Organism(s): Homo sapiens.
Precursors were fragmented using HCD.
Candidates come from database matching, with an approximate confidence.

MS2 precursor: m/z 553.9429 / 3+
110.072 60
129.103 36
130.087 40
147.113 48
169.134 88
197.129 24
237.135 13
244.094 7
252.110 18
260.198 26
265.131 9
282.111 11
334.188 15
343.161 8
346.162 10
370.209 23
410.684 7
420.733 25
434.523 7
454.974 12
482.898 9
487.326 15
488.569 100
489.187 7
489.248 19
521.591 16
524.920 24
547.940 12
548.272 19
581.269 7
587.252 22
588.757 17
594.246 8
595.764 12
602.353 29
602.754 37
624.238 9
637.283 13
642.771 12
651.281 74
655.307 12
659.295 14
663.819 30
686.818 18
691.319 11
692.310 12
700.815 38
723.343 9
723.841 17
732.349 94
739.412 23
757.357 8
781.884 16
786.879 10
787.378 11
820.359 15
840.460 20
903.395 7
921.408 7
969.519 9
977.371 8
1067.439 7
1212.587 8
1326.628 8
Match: PVHNNEETHDQVLK (confidence 0.99)
Modifications: none; Theoretical neutral mass: 1658.8012 Da; Error: +3.4 ppm; Share of listed intensity explained: 79%; Organism: Homo sapiens; Observed mass: 1658.807 Da; Order not shown by the fragments: N5-E6
Peaks accounted for: 110.072 [immonium H]; 129.103 [y1-H2O]; 130.087 [y1-NH3]; 147.113 [y1]; 169.134 [a2]; 197.129 [b2]; 237.135 [internal-VH]; 244.094 [internal-NE]; 252.110 [internal-HN]; 260.198 [y2]; 334.188 [b3]; 343.161 [internal-DQV]; 346.162 [b6++]; 370.209 [y6++]; 410.684 [b7++]; 420.733 [y7++]; 487.326 [y4]; 488.569 [y12+++]; 521.591 [y13+++]; 547.940 [p-H2O+++]; 548.272 [p-NH3+++]; 587.252 [b10++]; 602.353 [y5]; 642.771 [b11-NH3++]; 651.281 [b11++]; 655.307 [y11-NH3++]; 663.819 [y11++]; 691.319 [b6]; 700.815 [b12++]; 723.343 [y12-H2O++]; 723.841 [y12-NH3++]; 732.349 [y12++]; 739.412 [y6]; 757.357 [b13++]; 781.884 [y13++]; 820.359 [b7]; 840.460 [y7]; 903.395 [b8-H2O]; 921.408 [b8]; 1212.587 [y10]; 1326.628 [y11]